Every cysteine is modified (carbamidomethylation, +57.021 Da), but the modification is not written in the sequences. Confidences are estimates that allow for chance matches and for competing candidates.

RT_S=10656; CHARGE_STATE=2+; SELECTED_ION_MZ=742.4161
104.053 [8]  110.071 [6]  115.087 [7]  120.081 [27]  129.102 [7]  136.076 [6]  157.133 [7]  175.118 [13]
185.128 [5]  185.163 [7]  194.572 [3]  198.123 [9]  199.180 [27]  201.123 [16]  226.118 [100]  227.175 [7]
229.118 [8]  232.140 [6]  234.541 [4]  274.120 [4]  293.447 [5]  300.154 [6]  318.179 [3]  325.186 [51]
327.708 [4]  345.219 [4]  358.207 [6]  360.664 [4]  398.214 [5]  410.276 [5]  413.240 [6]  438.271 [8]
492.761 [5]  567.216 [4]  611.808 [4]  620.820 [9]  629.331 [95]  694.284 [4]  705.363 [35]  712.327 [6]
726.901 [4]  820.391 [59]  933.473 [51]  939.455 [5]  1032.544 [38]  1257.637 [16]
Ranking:
1. LLPQVLN[Deamidated]SWSIGR | 99%
Error: -1.2 ppm
Backbone bonds with an ion: 8 of 12
Species: Homo sapiens
Residues whose order the peaks leave open: P3-Q4, S8-S10
Identified fragments:
mz,ion
175.118,y1
232.140,y2
345.219,y3
705.363,y6
820.391,y7
933.473,y8
1032.544,y9
629.331,y11 2+
227.175,b2
620.820,y11-NH3 2+
199.180,a2
198.123,int PQ-CO
201.123,int SI
226.118,int PQ
229.118,int LN[Deamidated]
325.186,int PQV
438.271,int LPQV

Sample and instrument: Sample from Homo sapiens. Sample conditions: strain: K562; treatment: none (nuclear proteome); extract: nuclear extract, FASP digest; method: label-free, SAX fractionation; fraction: SAX pH 6. Digestion was done with trypsin. Frag. method: HCD.